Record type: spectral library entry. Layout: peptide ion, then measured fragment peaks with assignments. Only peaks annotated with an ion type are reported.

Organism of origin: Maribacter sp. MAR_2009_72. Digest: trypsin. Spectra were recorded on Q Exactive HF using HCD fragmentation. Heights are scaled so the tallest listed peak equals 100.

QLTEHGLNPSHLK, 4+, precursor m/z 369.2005
[102.055, 9] immonium E; [110.071, 87] immonium H; [129.102, 100] y1-H2O;
[130.086, 45] y1-NH3; [147.112, 64] y1; [199.131, 9] y3++;
[214.154, 9] a2; [225.123, 11] b2-NH3; [242.149, 14] b2;
[260.196, 14] y2; [291.174, 41] y5++; [296.147, 16] b5-H2O++;
[322.150, 11] int PSH; [324.658, 23] b6-H2O++; [338.181, 10] int SHL;
[364.696, 10] p-H2O++++; [381.200, 12] b7-H2O++; [397.256, 25] y3;
[437.215, 12] int EHGL; [438.221, 40] b8-H2O++; [454.231, 14] b4-H2O;
[484.289, 20] y4; [501.773, 10] y9++; [581.340, 50] y5;
[592.270, 9] b5-NH3; [649.295, 11] b6-NH3
Assignment confidence: 0.99

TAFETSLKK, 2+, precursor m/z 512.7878
[74.060, 22] a1; [84.045, 7] immonium E-H2O; [84.081, 17] immonium K-NH3;
[86.097, 21] immonium L/I; [120.081, 48] immonium F; [129.102, 37] y1-H2O;
[130.086, 12] y1-NH3; [145.097, 100] a2; [147.112, 21] y1;
[155.081, 5] b2-H2O; [173.092, 70] b2; [201.122, 5] int SL;
[242.184, 4] int LK; [249.123, 20] int FE-CO; [275.206, 8] y2;
[277.117, 12] int FE; [320.156, 6] b3; [388.290, 4] y3;
[417.732, 5] y7-H2O++; [426.745, 24] y7++; [462.260, 10] y8++;
[475.320, 8] y4; [503.773, 6] p-H2O++; [576.370, 25] y5;
[705.410, 26] y6; [852.481, 46] y7
Assignment confidence: 0.99

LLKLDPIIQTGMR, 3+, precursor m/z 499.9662
[158.093, 8] y1-NH3; [159.077, 5] int TG; [175.119, 28] y1;
[183.150, 12] int PI-CO; [199.181, 19] a2; [211.145, 6] int PI;
[213.087, 8] int DP; [227.175, 11] b2; [242.150, 9] int IQ;
[287.643, 14] y5-H2O++; [326.171, 8] int LDP; [340.721, 14] b6++;
[357.213, 11] int KLD; [363.181, 33] y3; [439.257, 6] int LDPI;
[447.202, 7] y4-NH3; [454.267, 8] int KLDP; [464.228, 67] y4;
[468.354, 7] b4; [470.299, 6] int LKLD; [565.376, 11] b5-H2O;
[574.274, 27] y5-H2O; [575.260, 30] y5-NH3; [583.382, 32] b5;
[592.286, 100] y5; [652.441, 6] a6; [680.434, 50] b6;
[687.361, 8] y6-H2O; [705.370, 79] y6; [765.525, 5] a7;
[793.516, 63] b7; [906.602, 6] b8; [915.511, 5] y8
Assignment confidence: 0.99

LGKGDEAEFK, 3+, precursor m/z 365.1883
[84.045, 10] immonium E-H2O; [84.081, 60] immonium K-NH3; [86.097, 100] immonium L/I;
[101.107, 3] immonium K; [102.055, 6] immonium E; [120.080, 13] immonium F;
[129.102, 98] y1-H2O; [130.086, 14] y1-NH3; [141.101, 5] b3-H2O++;
[147.113, 25] y1; [294.181, 22] y2; [356.227, 10] b4;
[358.171, 6] int GKGD; [405.213, 8] y3-H2O; [423.223, 3] y3;
[462.229, 3] y8++; [471.256, 4] b5; [481.730, 3] y9-H2O++;
[490.736, 15] y9++; [494.256, 7] y4; [623.300, 5] y5;
[777.335, 4] y7-H2O; [795.348, 26] y7
Assignment confidence: 0.99